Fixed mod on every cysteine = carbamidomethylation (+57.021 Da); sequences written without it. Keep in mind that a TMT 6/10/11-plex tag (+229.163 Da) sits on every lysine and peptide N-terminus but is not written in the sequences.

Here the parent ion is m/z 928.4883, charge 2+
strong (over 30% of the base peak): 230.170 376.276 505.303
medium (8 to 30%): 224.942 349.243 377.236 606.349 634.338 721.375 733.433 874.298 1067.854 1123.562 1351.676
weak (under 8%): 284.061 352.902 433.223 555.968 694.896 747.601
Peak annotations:
230.170,intact tag
376.276,y1
505.303,b2
634.338,b3
1351.676,b10
1123.562,b8
721.375,b4
606.349,a3
733.433,y4
349.243,a1
377.236,b1
Candidate peptides:
1. FQESSISDEVEK - almost certain, 99%
Chemical formula: C75[13C]8H132N16[15N]2O29
Mass error: +0.2 ppm
Bonds covered: 7 of 11
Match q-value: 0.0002
Species: Homo sapiens
Order taken from the database: S5-D8, E9-V10

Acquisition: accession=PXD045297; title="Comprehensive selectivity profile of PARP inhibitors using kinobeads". Sample origin: Homo sapiens. Recorded for this sample: material: lysate mix of HEK293, K-562, HepG2 cells and placenta; method: kinobeads pull-down, TMT labelled. Digestion of the proteins employed trypsin.